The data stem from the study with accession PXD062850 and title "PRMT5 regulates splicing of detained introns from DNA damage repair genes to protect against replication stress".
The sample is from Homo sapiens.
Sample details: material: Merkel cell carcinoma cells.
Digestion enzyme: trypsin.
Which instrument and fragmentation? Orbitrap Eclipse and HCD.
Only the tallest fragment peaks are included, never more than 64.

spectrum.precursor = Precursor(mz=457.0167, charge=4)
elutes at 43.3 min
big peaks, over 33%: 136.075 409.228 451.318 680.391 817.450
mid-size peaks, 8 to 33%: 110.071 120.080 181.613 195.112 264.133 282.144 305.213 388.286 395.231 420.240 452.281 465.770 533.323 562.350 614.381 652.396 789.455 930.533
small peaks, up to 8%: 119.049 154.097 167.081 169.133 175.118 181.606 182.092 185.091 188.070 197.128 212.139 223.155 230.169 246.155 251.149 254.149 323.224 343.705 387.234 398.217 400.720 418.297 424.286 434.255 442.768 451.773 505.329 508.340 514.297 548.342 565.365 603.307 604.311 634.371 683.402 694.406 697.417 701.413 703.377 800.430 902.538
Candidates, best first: {"[TMTpro]-DLFHIPPSYK[TMTpro]": "99%"}
Theoretical neutral mass: 1824.0431 Da
Explained intensity: 78%
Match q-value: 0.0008
From protein: Apoptosis inhibitor 5 (API5, Q9BZZ5)
Protein positions: 427-436
Species: Homo sapiens
Observed mass: 1824.038 Da
Residues whose order the peaks leave open: none
Peak assignments: 451.318 is y1+, 614.381 is y2+, 701.413 is y3+, 420.240 is b1+, 533.323 is b2+, 680.391 is b3+, 817.450 is b4+, 409.228 is b4++, 930.533 is b5+, 465.770 is b5++, 514.297 is b6++, 683.402 is y3-H2O+, 694.406 is y9-H2O++, 505.329 is a2+, 652.396 is a3+, 789.455 is a4+, 902.538 is a5+, 167.081 is int. PS-H2O, 185.091 is int. PS, 195.112 is int. PP, 223.155 is int. HI-CO, 251.149 is int. HI, 264.133 is int. PPS-H2O, 282.144 is int. PPS, 398.217 is int. LFH, 110.071 is immonium H, 120.080 is immonium F, 136.075 is immonium Y, 305.213 is intact tag